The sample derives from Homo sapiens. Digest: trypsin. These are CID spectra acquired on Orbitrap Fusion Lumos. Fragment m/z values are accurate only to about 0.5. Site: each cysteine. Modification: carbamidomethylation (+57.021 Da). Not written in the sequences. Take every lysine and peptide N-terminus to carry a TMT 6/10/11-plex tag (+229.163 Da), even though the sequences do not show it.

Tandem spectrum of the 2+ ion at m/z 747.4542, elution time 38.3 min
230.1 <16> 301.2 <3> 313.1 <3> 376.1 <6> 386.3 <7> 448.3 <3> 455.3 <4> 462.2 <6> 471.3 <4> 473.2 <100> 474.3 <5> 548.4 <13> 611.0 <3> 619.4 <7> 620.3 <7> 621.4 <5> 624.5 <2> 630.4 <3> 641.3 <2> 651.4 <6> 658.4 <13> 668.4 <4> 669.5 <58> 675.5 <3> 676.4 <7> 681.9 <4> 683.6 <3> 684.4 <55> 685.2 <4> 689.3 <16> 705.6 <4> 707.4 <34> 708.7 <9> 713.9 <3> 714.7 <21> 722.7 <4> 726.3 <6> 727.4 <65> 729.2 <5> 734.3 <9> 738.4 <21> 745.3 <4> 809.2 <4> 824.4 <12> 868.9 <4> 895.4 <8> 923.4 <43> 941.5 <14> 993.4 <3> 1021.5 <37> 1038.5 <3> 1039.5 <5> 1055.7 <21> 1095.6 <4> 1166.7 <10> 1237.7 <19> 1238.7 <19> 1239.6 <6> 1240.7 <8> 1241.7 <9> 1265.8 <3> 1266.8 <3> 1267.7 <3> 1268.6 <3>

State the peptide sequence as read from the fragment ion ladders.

The precursor ion (m/z 747.4542, charge 2+) has a neutral mass of 1492.894 Da.

y series, reading in from the C-terminus, initial value water plus a proton (19.018):
y1 376.1: +357.1 = K(+229.16)
y2 473.2: +97.1 = P
y4 669.5: +196.3 = a gap (could be P + V, in either order)
Step from the last y ion to MH+: 824.4 = residues left unassigned

b fragments, read from the N-terminus, starting with one proton (1.007):
b1 301.2: +300.2 = A with the terminal +229.16
b2 658.4: +357.2 = K(+229.16)
b? 1021.5: +363.1 = residues left unassigned
End of the b ladder to MH+ - H2O: 454.4 = a gap (could be K(+229.16) + P, in either order)

Across the two ladders, b 658.4 to the complement of y 669.5: 167.0 = residues left unassigned

The steps fix AK(167.0 Da)(196.3 Da)PK, where a mass stands for residues that they leave open.

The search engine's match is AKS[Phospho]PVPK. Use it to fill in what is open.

S[Phospho] accounts for the 167.0 gap (calc. 166.998).
PV accounts for the 196.3 gap (calc. 196.121).
Calculated mass 1492.899 Da; observed 1492.894 Da.

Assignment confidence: firm, 99%
Marked peaks:
y1	376.1
y2	473.2
y4	669.5
b1	301.2
b2	658.4
b5	1021.5
y2-H2O	455.3
y4-H2O	651.4
y6-H3PO4	1095.6
y6-H3PO4++	548.4
b2-NH3	641.3
b3-H3PO4	727.4
b4-H3PO4	824.4
b5-H3PO4	923.4
a2	630.4
y2 M+1	474.3